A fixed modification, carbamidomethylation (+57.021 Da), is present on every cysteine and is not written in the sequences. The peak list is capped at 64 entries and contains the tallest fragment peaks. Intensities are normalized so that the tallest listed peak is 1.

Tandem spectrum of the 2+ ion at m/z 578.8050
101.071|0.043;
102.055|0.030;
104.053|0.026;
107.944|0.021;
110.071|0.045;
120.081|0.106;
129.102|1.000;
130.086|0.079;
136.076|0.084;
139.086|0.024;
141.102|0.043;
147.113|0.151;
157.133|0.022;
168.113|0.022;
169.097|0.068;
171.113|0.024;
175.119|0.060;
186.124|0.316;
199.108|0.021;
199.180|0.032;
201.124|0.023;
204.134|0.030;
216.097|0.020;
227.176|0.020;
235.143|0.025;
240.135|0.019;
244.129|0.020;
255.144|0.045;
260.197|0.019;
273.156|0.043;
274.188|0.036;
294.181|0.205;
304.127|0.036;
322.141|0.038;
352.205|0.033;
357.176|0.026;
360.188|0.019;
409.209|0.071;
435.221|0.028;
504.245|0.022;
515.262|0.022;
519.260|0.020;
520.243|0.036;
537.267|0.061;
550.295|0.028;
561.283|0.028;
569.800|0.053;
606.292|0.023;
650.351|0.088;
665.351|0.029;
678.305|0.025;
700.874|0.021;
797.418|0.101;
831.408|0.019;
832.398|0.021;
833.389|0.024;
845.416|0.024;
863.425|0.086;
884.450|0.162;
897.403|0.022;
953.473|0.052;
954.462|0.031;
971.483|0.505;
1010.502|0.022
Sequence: GKSSFLQDFK
Confidence: 99%
Alternative assignments: none found
Chemical formula: C53H81N13O16
Precursor mass error: +2.6 ppm
Matched intensity: 80%
Neutral mass: 1155.595 Da
Order not shown by the fragments: none
Fragment matches:
m/z 101.071: immonium Q
m/z 120.081: immonium F
m/z 129.102: y1-H2O
m/z 130.086: y1-NH3
m/z 147.113: y1
m/z 168.113: b2-H2O
m/z 169.097: b2-NH3
m/z 186.124: b2
m/z 255.144: b3-H2O
m/z 273.156: b3
m/z 294.181: y2
m/z 304.127: int. SSF-H2O
m/z 322.141: int. SSF
m/z 357.176: int. LQD
m/z 360.188: b4
m/z 409.209: y3
m/z 435.221: int. SSFL
m/z 504.245: int. FLQD
m/z 519.260: y4-H2O
m/z 520.243: y4-NH3
m/z 537.267: y4
m/z 550.295: y9(2+)
m/z 569.800: p-H2O(2+)
m/z 650.351: y5
m/z 797.418: y6
m/z 845.416: b8-H2O
m/z 863.425: b8
m/z 884.450: y7
m/z 953.473: y8-H2O
m/z 954.462: y8-NH3
m/z 971.483: y8
m/z 1010.502: b9

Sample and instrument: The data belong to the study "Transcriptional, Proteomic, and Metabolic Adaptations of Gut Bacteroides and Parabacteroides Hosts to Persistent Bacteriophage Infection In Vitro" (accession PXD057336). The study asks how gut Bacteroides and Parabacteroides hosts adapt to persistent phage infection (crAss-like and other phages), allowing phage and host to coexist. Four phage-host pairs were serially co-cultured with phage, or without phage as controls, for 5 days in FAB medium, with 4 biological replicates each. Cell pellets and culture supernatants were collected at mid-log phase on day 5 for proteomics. Enzyme: trypsin. Fragment spectra were generated by HCD and measured on Orbitrap Exploris 480.